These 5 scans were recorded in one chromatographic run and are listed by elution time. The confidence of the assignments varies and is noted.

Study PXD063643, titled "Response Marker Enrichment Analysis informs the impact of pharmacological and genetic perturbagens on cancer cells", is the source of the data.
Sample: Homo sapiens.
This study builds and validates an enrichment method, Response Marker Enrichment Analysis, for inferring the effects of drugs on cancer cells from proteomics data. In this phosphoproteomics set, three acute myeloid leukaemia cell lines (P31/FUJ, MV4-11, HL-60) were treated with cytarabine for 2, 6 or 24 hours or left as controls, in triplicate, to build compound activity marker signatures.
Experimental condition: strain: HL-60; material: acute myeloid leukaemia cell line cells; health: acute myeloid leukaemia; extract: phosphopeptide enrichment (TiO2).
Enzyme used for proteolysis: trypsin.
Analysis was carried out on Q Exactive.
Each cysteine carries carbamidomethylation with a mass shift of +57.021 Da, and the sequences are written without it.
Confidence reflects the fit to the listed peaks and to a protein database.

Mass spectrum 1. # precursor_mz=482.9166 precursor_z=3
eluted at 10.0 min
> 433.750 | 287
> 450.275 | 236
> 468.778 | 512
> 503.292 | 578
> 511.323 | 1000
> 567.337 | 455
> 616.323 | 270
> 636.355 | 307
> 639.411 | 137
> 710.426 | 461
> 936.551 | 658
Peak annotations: 511.32: y5 | 639.41: y6 | 936.55: y9 | 468.78: y9++ | 616.32: y11++ | 503.29: y10-H3PO4++ | 567.34: y11-H3PO4++
Candidate: TNKS(ph)PEAKPLPGK, 90%
Calculated monoisotopic mass: 1445.7279 Da; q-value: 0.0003; Neutral mass: 1445.728 Da

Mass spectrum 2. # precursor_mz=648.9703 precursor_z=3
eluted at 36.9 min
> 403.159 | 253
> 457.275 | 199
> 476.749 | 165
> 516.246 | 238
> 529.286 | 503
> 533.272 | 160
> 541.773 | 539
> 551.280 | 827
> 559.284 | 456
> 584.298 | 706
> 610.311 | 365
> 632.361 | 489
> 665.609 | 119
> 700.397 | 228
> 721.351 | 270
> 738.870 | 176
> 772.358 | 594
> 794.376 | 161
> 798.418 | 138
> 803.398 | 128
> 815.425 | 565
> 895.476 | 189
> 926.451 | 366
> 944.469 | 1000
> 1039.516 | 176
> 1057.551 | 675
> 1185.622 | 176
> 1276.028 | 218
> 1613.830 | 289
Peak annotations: no assignments
Candidate: no reliable match
Neutral mass: 1943.889 Da

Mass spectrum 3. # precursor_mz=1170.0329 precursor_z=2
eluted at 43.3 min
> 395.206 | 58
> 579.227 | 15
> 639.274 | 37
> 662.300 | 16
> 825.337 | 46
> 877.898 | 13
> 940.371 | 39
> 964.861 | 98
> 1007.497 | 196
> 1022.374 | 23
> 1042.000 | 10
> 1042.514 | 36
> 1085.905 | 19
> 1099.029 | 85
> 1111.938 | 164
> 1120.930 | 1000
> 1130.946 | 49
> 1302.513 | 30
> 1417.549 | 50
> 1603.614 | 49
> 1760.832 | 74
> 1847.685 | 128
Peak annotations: 579.23: y4 | 1760.83: b15
Candidate: NGTILYTM(ox)RLTIS(ph)AECPM(ox)R, 15% / NGTILY(ph)TM(ox)RLTISAECPM(ox)R, 10% / NGTILYTM(ox)RLT(ph)ISAECPM(ox)R, 10% / NGTILYT(ph)M(ox)RLTISAECPM(ox)R, 10% / other, 55%
Neutral mass: 2338.051 Da

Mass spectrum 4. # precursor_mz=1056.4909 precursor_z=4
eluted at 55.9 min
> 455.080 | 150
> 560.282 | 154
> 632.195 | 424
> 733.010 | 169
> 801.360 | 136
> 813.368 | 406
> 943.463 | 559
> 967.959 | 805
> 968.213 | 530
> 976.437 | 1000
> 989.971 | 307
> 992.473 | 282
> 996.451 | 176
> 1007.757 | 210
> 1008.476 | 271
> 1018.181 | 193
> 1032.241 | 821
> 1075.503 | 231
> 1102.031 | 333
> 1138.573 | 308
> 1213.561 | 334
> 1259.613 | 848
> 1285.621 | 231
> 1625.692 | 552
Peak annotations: no assignments
Candidate: unknown
Neutral mass: 4221.934 Da

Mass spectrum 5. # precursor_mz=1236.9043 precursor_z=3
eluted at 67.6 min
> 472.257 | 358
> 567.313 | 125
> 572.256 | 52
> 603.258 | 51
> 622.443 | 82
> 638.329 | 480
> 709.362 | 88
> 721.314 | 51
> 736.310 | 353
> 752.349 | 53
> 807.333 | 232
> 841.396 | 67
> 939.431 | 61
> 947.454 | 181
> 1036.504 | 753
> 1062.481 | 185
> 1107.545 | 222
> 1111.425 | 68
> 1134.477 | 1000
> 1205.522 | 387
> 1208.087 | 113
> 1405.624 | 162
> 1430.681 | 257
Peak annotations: no assignments
Candidate: unknown
Neutral mass: 3707.691 Da